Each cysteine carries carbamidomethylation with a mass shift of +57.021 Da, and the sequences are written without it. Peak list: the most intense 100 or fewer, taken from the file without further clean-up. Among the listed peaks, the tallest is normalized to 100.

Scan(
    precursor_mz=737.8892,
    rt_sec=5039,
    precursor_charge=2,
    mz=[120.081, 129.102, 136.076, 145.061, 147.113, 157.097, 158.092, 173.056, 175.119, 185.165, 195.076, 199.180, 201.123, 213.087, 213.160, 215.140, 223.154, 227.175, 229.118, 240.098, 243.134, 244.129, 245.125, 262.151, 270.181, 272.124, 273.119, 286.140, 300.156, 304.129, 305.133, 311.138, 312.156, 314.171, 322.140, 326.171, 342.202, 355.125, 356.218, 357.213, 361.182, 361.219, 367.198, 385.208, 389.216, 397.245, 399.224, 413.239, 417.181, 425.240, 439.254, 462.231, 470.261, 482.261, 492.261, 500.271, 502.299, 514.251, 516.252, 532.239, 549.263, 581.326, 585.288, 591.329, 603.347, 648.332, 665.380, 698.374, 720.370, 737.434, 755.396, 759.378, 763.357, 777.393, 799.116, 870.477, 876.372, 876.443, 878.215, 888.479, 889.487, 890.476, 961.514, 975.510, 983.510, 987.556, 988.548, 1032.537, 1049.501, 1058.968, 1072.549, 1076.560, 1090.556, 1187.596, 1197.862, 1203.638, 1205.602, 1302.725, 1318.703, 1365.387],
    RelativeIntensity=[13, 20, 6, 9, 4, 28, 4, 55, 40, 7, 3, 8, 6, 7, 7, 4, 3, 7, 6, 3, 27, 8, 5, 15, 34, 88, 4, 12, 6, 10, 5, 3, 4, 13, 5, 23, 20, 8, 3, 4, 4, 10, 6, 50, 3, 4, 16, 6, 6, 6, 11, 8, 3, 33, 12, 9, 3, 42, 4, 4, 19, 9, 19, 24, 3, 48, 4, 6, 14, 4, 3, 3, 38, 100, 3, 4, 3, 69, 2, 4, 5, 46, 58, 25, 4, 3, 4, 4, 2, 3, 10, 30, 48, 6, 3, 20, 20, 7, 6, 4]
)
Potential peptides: {"(carb)-EVLEALGEVMVSR": "probable"}
Chemical formula: C62H107N17O22S | Precursor error: +9.6 ppm | Backbone bonds with an ion: 12 of 12 | Measured neutral mass: 1473.764 Da | Stretches of unproven order: none
Fragment assignments:
y1	175.12
y2	262.15
y3	361.22
y4	492.26
y5	591.33
y6	720.37
y7	777.39
y8	890.48
y9	961.51
y10	1090.56
y11	1203.64
b1	173.06
b2	272.12
b3	385.21
b4	514.25
b5	585.29
b6	698.37
b7	755.40
b9	983.51
y1-NH3	158.09
y2-NH3	245.13
y7-H2O	759.38
y10-H2O	1072.55
b3-H2O	367.20
a1	145.06
a2	244.13
a3	357.21
int(VL-CO)	185.17
int(EV-CO)	201.12
int(VL)	213.16
int(LE-CO)	215.14
int(EV)	229.12
int(LE)	243.13
int(GEV)	286.14
int(LGE)	300.16
int(LEA)	314.17
int(VLE)	342.20
int(LGEV)	399.22
int(VLEA)	413.24
int(GEVM)	417.18

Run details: Sample origin: Homo sapiens. Digested with trypsin. The data were collected using HCD fragmentation.